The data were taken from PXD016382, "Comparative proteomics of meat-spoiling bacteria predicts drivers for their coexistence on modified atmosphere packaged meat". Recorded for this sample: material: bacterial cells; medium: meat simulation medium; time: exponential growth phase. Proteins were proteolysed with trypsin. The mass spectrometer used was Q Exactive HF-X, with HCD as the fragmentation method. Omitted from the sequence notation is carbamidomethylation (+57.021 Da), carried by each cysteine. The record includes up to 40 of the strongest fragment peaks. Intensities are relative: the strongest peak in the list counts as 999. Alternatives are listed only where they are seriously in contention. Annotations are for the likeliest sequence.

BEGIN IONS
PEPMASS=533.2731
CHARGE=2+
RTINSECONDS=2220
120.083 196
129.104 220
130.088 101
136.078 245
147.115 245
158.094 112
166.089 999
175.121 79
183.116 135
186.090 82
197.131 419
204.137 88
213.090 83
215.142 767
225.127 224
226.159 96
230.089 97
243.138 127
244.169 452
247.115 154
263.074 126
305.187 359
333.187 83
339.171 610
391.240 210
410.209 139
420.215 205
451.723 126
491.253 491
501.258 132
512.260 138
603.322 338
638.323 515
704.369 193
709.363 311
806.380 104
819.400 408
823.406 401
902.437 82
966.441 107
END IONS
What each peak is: {"147.115": "y1 +K", "305.187": "y3 +GT", "420.215": "y4 +D", "491.253": "y5 +A", "638.323": "y6 +F", "709.363": "y7 +A", "823.406": "y8 +N", "243.138": "b2 +EL", "129.104": "y1-H2O", "130.088": "y1-NH3", "806.380": "y8-NH3", "225.127": "b2-H2O", "339.171": "b3-H2O", "410.209": "b4-H2O", "215.142": "a2", "158.094": "NA-CO internal", "186.090": "NA internal", "120.083": "imm(F)"}
Sequence: ELNAFADGTK
Probability correct: 0.99
Mods: none; Calculated monoisotopic mass: 1064.5138 Da; Intensity explained: 52%; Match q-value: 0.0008; Species: Brochothrix thermosphacta; Stretches of unproven order: E1-L2, G8-T9